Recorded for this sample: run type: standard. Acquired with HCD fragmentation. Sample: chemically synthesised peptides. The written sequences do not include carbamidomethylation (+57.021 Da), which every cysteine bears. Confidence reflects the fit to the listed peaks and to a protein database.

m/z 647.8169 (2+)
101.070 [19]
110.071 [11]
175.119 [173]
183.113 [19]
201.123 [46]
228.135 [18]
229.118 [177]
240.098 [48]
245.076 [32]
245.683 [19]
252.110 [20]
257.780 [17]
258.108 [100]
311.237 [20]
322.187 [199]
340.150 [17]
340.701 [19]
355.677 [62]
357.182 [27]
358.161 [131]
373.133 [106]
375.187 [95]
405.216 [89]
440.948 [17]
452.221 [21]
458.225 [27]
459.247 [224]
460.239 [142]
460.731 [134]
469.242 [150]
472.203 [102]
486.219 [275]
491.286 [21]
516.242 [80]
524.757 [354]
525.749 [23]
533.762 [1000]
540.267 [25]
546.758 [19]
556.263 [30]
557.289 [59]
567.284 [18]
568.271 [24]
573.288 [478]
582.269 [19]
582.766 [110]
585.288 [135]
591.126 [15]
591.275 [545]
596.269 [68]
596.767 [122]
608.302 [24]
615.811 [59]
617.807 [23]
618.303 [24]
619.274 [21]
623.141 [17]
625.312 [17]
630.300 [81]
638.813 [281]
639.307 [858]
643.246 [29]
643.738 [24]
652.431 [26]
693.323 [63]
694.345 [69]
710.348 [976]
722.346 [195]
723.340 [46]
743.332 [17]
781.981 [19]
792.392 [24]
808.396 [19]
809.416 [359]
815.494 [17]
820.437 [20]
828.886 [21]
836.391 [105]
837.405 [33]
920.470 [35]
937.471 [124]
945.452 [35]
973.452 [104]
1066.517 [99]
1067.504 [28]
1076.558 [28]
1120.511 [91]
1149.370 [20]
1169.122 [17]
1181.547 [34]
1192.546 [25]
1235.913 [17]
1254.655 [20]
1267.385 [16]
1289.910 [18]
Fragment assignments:
175.12: y(1)
322.19: y(2)
459.25: y(3)
573.29: y(4)
710.35: y(5)
355.68: y(5)(2+)
809.42: y(6)
405.22: y(6)(2+)
937.47: y(7)
469.24: y(7)(2+)
1066.52: y(8)
533.76: y(8)(2+)
1181.55: y(9)
591.28: y(9)(2+)
229.12: b(2)
358.16: b(3)
486.22: b(4)
585.29: b(5)
722.35: b(6)
836.39: b(7)
973.45: b(8)
1120.51: b(9)
556.26: y(4)-NH3
693.32: y(5)-NH3
792.39: y(6)-NH3
460.73: y(7)-NH3(2+)
524.76: y(8)-H2O(2+)
582.27: y(9)-H2O(2+)
582.77: y(9)-NH3(2+)
340.15: b(3)-H2O
201.12: a(2)
458.23: a(4)
557.29: a(5)
808.40: a(7)
945.45: a(8)
638.81: parent-H2O(2+)
639.31: parent-NH3(2+)
228.14: int QV
240.10: int EQ-H2O
245.08: int DE
252.11: int HN
258.11: int EQ
373.13: int DEQ
472.20: int DEQV
101.07: imm. Q
110.07: imm. H
Top candidate: IDEQVHNHFR, 99%
Formula: C56H83N19O17
Mass error: -1.7 ppm
Explained intensity: 84%
Bond coverage: 9 of 9